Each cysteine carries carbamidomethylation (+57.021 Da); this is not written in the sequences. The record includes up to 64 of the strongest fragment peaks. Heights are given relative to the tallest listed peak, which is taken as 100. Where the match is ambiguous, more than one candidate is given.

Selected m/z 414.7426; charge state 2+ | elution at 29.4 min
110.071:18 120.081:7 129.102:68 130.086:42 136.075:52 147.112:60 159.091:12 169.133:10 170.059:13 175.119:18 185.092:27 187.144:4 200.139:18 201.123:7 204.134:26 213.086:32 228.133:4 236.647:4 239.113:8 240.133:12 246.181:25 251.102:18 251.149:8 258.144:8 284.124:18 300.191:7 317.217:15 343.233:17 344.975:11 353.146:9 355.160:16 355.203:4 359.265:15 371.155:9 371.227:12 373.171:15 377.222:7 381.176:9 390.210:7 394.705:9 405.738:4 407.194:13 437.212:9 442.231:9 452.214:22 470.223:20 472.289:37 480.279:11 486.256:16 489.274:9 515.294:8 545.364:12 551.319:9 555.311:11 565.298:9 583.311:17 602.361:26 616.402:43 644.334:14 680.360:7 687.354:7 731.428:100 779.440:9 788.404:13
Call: PDASVLVK [99%]
Modified residues: none
Molecular formula: C37H65N9O12
Mass error: -5.6 ppm
Protein match: Inactive peptidyl-prolyl cis-trans isomerase FKBP6 (FKBP6, O75344)
Stretches of unproven order: none
Interpreted peaks:
110.071 18 none
120.081 7 none
129.102 68 y(1)-H2O
130.086 42 y(1)-NH3
136.075 52 none
147.112 60 y(1)
159.091 12 none
169.133 10 none
170.059 13 none
175.119 18 none
185.092 27 a(2)
187.144 4 none
200.139 18 none
201.123 7 none
204.134 26 none
213.086 32 b(2)
228.133 4 none
236.647 4 none
239.113 8 none
240.133 12 internal ASV-H2O
246.181 25 y(2)
251.102 18 none
251.149 8 none
258.144 8 internal ASV
284.124 18 b(3)
300.191 7 y(6)-NH3²⁺
317.217 15 none
343.233 17 none
344.975 11 none
353.146 9 b(4)-H2O
355.160 16 none
355.203 4 none
359.265 15 y(3)
371.155 9 b(4)
371.227 12 internal ASVL
373.171 15 internal DASV
377.222 7 none
381.176 9 none
390.210 7 none
394.705 9 none
405.738 4 p-H2O²⁺
407.194 13 none
437.212 9 none
442.231 9 a(5)
452.214 22 b(5)-H2O
470.223 20 b(5)
472.289 37 none
480.279 11 none
486.256 16 none
489.274 9 none
515.294 8 none
545.364 12 y(5)
551.319 9 none
555.311 11 a(6)
565.298 9 b(6)-H2O
583.311 17 b(6)
602.361 26 none
616.402 43 y(6)
644.334 14 none
680.360 7 none
687.354 7 none
731.428 100 y(7)
779.440 9 none
788.404 13 none

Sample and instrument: The sample is from Homo sapiens. Method used for fragmentation: HCD.